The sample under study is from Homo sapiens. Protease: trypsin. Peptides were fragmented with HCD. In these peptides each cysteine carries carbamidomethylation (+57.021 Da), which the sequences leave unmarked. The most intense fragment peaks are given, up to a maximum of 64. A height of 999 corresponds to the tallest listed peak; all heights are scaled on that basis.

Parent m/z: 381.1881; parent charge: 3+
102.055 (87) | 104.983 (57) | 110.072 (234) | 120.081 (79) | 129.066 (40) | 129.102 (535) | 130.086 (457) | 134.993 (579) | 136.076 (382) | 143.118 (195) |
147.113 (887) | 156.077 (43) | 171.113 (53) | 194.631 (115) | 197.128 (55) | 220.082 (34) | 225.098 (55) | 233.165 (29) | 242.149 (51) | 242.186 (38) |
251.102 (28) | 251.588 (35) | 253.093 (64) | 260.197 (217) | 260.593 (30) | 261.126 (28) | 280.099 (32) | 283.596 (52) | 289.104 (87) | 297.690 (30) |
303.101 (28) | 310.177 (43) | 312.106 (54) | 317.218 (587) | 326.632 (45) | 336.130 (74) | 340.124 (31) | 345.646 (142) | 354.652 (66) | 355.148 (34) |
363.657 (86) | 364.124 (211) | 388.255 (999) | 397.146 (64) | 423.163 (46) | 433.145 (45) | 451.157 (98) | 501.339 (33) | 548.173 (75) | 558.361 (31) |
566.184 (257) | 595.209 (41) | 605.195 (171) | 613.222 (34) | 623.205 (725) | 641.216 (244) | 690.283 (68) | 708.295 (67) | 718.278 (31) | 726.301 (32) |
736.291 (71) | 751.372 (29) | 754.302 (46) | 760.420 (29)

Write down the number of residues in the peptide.
11 residues.

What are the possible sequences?
#1 EDHSDGLAGLK [0.99]

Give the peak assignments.
147.11 = y1, 260.20 = y2, 317.22 = y3, 388.26 = y4, 194.63 = y4^2+, 501.34 = y5, 558.36 = y6, 760.42 = y8, 641.22 = b6, 754.30 = b7, 129.10 = y1-H2O, 130.09 = y1-NH3, 242.19 = y2-H2O, 364.12 = b3-H2O, 451.16 = b4-H2O, 566.18 = b5-H2O, 283.60 = b5-H2O^2+, 623.21 = b6-H2O, 312.11 = b6-H2O^2+, 736.29 = b7-H2O, 102.06 = a1, 613.22 = a6, 726.30 = a7, 129.07 = internal AG, 143.12 = internal GL-CO, 171.11 = internal GL, 225.10 = internal HS, 242.15 = internal GLA, 253.09 = internal DH, 340.12 = internal DHS, 397.15 = internal HSDG, 110.07 = immonium H

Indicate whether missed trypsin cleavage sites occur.
Zero.